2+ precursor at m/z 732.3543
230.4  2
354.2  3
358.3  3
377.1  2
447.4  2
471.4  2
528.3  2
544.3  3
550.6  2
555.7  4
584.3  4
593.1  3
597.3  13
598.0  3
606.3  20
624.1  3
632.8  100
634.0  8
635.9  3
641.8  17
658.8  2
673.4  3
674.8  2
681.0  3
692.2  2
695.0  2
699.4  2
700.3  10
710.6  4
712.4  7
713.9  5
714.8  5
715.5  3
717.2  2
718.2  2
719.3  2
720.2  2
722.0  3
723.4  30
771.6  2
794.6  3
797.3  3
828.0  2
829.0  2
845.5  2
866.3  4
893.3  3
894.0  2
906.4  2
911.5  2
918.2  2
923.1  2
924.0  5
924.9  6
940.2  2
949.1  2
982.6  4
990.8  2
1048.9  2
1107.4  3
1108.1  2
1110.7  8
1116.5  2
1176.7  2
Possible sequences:
- (tmt)-FYGEANAQTAY (prob. 99%)
Mods: a TMT 6/10/11-plex tag on the N-terminus; Elemental formula: C64[13C]4H95N14[15N]O21; Monoisotopic mass: 1462.6931 Da; Matched intensity: 18%; Cleavages seen: 5 of 10; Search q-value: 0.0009; Protein: GPI ethanolamine phosphate transferase 1 (PAPYR_3741, A0ABQ8UNJ2); Position in protein: 260-270; Organism: Paratrimastix pyriformis; Peptide ends: one end was not made by the enzyme; Residues the ladder does not order: F1-G3, E4-A5, T9-Y11
Peak labels: 354.2 y3, 597.3 b3, 723.4 precursor-H2O++, 797.3 b5, 906.4 y9-H2O, 911.5 b6, 982.6 b7, 1110.7 b8

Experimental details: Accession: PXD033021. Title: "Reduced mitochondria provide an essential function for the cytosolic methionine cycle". Derived from Paratrimastix pyriformis. Sample details: material: cells; tmt channels: differential centrifugation subcellular fractions (LOPIT). Cleavage enzyme: trypsin. Mass spectrometer: Orbitrap Fusion. Fragmentation method: CID. MS2 resolution: low (0.5 m/z tolerance).